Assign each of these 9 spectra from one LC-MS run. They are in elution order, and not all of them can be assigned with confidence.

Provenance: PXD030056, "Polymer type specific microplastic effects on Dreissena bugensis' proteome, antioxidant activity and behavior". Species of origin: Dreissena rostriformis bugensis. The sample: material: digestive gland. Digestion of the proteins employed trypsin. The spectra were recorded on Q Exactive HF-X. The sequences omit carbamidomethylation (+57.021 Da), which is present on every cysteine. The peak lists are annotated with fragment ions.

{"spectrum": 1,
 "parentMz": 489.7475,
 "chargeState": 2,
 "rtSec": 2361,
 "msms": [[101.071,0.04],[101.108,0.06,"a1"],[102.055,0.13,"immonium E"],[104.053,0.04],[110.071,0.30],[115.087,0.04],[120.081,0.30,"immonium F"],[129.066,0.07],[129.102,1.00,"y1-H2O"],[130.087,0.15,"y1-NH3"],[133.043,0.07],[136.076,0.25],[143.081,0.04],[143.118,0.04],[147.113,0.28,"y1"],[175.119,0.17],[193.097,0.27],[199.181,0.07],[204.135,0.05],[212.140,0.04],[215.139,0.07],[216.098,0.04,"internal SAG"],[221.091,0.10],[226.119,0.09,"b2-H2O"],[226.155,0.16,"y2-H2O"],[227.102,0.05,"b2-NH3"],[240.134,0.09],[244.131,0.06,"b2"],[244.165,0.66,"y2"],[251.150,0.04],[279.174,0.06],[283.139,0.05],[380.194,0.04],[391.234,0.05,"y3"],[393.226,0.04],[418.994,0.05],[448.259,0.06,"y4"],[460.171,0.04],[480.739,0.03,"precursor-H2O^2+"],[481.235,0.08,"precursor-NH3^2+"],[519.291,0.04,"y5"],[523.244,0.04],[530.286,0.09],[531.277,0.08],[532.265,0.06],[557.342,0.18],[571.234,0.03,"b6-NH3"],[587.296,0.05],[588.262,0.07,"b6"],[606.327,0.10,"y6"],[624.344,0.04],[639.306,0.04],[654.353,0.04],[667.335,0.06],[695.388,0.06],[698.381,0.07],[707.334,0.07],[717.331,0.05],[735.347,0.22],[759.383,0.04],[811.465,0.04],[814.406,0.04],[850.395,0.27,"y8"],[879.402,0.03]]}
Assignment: KDESAGFPK
Confidence: 99%
Formula: C43H67N11O15
Calculated mass: 977.4818 Da
Order not shown by the fragments: none

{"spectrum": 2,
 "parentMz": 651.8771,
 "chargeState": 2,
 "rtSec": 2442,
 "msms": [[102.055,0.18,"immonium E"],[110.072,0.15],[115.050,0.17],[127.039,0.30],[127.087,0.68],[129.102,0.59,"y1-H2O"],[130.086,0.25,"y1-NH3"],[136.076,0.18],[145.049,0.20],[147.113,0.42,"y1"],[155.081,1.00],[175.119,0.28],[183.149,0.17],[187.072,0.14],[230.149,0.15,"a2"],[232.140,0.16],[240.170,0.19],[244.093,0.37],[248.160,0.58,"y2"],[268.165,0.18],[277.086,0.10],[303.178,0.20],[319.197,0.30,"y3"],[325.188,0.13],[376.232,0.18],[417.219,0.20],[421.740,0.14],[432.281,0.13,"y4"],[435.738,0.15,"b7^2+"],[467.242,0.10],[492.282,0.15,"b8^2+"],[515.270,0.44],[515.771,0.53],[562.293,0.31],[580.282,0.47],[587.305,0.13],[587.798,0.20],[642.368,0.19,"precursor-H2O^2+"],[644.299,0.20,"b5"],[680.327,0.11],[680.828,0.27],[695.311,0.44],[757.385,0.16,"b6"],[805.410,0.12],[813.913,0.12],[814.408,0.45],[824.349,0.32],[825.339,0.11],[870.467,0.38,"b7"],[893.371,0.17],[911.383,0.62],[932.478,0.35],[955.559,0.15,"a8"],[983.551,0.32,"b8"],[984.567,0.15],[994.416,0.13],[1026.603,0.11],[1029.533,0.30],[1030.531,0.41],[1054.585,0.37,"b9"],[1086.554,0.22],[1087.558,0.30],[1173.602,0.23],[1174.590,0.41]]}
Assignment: KERDDIILATK isolated at M+1
Confidence: 99%
Formula: C56H100N16O19
Calculated mass: 1300.7351 Da
Order not shown by the fragments: K1-D5

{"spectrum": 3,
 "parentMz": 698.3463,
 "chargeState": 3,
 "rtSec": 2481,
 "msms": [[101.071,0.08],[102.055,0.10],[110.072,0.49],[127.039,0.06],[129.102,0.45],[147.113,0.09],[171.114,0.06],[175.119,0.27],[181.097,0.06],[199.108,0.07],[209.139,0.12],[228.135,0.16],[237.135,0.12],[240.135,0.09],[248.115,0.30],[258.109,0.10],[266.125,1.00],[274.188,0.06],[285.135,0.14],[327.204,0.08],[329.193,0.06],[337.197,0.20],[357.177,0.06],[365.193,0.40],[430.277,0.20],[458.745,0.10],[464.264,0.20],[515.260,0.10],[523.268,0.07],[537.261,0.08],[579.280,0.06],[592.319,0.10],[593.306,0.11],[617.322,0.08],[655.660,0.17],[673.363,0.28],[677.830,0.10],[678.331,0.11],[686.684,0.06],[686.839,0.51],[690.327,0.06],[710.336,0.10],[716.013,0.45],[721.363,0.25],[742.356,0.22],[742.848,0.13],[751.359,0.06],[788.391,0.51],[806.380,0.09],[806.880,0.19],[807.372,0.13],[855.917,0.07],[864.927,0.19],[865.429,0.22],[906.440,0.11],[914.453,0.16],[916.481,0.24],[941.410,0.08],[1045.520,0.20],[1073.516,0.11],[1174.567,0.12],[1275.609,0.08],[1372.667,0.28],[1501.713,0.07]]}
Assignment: none found

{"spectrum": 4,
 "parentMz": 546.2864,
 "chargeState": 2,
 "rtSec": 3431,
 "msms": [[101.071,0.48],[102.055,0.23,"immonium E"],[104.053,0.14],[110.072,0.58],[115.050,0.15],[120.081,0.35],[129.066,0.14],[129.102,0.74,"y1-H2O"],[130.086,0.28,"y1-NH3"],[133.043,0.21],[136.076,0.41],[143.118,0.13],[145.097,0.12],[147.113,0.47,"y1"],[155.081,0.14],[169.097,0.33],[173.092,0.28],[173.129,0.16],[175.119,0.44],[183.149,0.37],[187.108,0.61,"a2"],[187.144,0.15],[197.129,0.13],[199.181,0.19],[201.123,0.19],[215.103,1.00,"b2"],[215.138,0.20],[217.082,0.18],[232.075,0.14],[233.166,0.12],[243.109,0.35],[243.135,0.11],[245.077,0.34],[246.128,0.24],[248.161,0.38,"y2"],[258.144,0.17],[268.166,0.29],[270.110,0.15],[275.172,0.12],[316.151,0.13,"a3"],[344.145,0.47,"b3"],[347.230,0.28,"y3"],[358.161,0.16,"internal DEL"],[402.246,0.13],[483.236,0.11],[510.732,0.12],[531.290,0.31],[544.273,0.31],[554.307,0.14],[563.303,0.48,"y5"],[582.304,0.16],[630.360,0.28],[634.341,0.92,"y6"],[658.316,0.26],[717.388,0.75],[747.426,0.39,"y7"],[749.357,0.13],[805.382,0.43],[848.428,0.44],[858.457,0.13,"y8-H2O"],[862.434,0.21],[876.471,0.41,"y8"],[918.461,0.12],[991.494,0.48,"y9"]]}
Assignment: VDELASEVTK isolated at M+1
Confidence: 99%
Formula: C46H79N11O19
Calculated mass: 1089.5554 Da
Order not shown by the fragments: S6-E7

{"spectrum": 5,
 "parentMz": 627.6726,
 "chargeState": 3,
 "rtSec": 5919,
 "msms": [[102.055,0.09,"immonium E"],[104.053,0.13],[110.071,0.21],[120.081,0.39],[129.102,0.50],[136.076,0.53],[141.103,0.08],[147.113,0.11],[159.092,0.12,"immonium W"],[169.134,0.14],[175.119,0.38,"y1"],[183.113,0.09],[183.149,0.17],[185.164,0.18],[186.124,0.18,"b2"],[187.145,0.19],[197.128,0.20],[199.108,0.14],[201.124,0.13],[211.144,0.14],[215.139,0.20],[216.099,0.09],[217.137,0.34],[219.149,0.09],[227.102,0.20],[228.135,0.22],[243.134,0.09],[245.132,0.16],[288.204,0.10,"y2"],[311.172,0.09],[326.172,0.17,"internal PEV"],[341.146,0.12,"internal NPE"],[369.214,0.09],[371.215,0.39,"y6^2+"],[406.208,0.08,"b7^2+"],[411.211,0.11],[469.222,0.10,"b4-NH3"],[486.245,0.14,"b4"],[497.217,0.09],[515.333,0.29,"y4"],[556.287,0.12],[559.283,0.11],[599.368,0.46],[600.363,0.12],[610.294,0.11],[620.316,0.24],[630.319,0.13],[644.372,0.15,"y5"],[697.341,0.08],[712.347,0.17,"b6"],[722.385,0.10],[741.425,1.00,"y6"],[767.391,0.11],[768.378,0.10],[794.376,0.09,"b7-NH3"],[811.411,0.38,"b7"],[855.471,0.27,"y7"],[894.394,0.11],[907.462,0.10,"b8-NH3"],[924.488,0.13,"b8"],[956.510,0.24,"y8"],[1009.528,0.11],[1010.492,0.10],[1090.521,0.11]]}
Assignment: GKWNPEVITNPENIIR isolated at M+1
Confidence: 99%
Formula: C84H134N24O25
Calculated mass: 1878.9952 Da
Order not shown by the fragments: G1-K2, W3-N4, P5-E6, N13-I14

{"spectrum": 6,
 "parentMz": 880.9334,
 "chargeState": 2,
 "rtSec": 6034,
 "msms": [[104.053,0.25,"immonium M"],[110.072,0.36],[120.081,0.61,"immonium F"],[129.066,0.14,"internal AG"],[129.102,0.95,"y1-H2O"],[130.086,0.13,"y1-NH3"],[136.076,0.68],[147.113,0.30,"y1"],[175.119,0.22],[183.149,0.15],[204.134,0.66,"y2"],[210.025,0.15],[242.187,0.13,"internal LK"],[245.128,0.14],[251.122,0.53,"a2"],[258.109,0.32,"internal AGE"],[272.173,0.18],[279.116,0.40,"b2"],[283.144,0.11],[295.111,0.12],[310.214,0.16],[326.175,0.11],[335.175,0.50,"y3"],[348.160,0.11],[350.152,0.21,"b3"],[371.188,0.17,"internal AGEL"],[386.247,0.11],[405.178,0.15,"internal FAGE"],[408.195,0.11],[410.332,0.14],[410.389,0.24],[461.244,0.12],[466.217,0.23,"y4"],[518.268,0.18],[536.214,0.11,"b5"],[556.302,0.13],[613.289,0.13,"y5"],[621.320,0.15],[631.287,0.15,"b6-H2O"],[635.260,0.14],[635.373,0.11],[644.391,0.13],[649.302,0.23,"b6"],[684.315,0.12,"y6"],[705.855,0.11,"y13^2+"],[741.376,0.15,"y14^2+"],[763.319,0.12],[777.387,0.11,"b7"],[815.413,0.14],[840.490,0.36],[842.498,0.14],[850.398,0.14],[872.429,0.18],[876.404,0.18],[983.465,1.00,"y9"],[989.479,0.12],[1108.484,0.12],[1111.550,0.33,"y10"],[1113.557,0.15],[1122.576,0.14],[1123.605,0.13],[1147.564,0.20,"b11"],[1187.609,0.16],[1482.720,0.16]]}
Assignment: MFAGELKPTTAFMMGK isolated at M+1
Confidence: 99%
Formula: C79H126N18O21S3
Calculated mass: 1758.8507 Da
Order not shown by the fragments: M1-F2, G4-E5, P8-T10

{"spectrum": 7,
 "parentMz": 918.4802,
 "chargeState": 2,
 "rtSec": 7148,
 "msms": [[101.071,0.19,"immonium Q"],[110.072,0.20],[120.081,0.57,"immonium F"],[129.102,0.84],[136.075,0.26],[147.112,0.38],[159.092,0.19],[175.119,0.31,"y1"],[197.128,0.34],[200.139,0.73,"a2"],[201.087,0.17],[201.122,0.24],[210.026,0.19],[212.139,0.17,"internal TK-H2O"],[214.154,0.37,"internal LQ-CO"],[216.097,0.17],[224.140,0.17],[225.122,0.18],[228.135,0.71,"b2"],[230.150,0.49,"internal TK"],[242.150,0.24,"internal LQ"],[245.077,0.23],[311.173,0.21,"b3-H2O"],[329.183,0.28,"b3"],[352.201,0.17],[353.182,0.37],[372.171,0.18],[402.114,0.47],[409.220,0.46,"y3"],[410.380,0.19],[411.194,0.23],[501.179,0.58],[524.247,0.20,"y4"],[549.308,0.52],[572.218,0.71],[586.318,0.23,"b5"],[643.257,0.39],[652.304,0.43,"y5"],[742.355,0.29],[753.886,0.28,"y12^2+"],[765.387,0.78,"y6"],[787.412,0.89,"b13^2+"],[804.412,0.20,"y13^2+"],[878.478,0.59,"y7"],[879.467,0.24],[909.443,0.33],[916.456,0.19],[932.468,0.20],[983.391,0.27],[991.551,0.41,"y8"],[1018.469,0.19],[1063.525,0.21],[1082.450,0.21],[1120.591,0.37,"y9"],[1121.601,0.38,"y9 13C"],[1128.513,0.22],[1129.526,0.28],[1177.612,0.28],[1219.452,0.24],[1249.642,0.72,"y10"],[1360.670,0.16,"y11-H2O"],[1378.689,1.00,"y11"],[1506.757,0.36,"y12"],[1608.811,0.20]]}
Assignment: NLTKEEELLLQDFSR isolated at M+1
Confidence: 99%
Formula: C80H131N21O28
Calculated mass: 1833.9472 Da
Order not shown by the fragments: N1-L2

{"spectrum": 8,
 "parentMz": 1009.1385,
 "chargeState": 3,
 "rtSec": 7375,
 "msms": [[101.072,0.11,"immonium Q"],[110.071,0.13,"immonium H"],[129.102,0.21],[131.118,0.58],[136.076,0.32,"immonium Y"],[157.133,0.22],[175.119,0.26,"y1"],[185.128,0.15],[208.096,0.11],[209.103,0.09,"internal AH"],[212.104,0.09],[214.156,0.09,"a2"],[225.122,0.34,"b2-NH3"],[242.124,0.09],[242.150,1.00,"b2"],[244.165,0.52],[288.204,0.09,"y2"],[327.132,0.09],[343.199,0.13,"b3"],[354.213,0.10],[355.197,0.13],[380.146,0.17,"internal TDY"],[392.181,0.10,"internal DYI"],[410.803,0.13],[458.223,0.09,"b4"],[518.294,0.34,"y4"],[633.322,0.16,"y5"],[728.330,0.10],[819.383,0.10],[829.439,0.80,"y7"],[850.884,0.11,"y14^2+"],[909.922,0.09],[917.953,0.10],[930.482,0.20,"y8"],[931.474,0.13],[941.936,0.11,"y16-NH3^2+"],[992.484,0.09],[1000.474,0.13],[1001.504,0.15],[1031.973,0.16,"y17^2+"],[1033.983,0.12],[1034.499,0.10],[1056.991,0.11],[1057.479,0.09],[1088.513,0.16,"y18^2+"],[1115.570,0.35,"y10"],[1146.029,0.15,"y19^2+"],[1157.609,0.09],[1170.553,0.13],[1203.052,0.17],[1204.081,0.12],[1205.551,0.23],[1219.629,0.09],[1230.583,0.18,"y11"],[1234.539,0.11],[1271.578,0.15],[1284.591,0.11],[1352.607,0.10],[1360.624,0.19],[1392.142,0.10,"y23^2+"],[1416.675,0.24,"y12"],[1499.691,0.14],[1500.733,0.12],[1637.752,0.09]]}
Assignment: LQTDYIDLYQAHM(ox)WDNATPVDETLR isolated at M+1
Confidence: 90%
Other possibilities: LQTDYIDLYQAH(ox)MWDNATPVDETLR isolated at M+1 (prob. 10%)
Formula: C133H198N34O45S
Calculated mass: 3023.3971 Da
Order not shown by the fragments: L1-Q2, Y5-I6, Y9-A11, H12-M13, N16-A17, P19-V20, E22-T23

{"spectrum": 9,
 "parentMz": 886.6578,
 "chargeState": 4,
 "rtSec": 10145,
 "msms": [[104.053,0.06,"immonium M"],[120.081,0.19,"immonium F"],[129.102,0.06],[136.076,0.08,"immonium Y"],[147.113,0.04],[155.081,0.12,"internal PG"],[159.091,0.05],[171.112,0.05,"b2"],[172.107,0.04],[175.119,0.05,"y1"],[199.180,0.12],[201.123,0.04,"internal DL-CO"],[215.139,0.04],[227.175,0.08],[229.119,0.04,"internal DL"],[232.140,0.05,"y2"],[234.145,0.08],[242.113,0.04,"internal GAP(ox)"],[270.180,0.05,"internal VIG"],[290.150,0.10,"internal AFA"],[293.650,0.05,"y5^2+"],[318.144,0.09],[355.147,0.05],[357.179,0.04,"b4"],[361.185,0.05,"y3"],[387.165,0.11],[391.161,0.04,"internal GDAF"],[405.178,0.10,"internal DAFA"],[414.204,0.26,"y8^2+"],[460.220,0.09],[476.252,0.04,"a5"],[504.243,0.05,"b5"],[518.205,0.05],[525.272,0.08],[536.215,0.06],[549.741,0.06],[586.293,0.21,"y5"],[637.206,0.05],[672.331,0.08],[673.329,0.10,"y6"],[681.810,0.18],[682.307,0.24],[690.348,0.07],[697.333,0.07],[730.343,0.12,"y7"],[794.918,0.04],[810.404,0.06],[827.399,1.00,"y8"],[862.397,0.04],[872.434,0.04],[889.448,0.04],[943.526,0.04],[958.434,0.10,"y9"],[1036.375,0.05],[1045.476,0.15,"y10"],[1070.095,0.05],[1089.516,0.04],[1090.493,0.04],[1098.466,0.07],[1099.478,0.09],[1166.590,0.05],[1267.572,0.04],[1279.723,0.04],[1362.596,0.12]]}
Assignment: LGDAFAVGDLNSDGFDDLVIGAP(ox)GYSMPGSPQEGR isolated at M+3
Confidence: 90%
Formula: C153H230N40O55S
Calculated mass: 3539.6151 Da
Order not shown by the fragments: L1-G2, D3-A4, A6-Y25, P31-Q32